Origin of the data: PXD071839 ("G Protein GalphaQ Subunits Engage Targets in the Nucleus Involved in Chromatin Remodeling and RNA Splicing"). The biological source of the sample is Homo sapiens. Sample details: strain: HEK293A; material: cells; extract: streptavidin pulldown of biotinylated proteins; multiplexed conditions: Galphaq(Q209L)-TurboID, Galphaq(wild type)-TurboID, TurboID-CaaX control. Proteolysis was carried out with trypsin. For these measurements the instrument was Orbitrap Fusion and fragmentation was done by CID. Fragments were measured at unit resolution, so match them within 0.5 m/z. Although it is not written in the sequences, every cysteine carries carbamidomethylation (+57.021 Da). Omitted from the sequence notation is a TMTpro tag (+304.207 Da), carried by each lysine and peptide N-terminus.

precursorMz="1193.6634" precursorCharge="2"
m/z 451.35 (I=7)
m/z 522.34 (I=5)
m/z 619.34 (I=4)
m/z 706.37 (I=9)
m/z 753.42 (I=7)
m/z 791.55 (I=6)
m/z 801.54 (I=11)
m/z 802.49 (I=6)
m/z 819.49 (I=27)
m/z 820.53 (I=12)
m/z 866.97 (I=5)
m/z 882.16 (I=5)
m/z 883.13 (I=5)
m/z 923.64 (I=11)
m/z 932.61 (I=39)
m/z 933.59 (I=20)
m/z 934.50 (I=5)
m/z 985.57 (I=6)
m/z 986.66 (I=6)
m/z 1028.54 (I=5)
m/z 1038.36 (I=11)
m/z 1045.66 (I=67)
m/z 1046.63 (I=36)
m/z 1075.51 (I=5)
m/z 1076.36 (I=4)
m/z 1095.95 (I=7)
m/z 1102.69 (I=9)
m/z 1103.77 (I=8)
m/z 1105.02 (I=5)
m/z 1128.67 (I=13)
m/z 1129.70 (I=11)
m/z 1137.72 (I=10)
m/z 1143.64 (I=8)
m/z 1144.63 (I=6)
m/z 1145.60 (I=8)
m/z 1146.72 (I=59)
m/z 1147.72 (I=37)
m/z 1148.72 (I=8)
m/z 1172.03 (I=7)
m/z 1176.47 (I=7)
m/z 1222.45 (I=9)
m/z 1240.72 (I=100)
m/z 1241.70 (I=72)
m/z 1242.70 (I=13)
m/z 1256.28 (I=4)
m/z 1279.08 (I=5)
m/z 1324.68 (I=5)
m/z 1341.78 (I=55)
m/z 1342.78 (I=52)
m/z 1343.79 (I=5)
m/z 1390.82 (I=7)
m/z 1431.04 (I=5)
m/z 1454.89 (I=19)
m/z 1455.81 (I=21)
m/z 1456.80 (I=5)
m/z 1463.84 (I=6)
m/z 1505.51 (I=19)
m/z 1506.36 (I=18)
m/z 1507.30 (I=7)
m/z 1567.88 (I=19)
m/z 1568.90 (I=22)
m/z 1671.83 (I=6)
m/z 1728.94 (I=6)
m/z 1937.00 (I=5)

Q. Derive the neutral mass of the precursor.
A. 2385.312 Da = 2 × (m/z − 1.00728).

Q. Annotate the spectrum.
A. 451.35 y1 +K; 522.34 y2 +A; 753.42 y4 +CA; 923.64 y6 +GL; 1143.64 y8 +GY; 1240.72 y9 +P; 1341.78 y10 +T; 1454.89 y11 +I; 1567.88 y12 +I; 619.34 b3 +EAN; 706.37 b4 +S; 819.49 b5 +I; 932.61 b6 +I; 1045.66 b7 +I; 1146.72 b8 +T; 1463.84 b11 +PGY; 1324.68 y10-NH3; 801.54 b5-H2O; 1028.54 b7-NH3; 1128.67 b8-H2O; 791.55 a5; 820.53 b5 M+1; 933.59 b6 M+1; 1046.63 b7 M+1; 1144.63 y8 M+1; 1147.72 b8 M+1; 1241.70 y9 M+1; 1342.78 y10 M+1; 1455.81 y11 M+1; 1568.90 y12 M+1

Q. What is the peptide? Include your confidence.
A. EANSIIITPGYGLCAAK
Reliability: 99%
Could also be: n/a

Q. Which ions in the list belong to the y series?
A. y1, y2, y4, y6, y8, y9, y10, y11 and y12.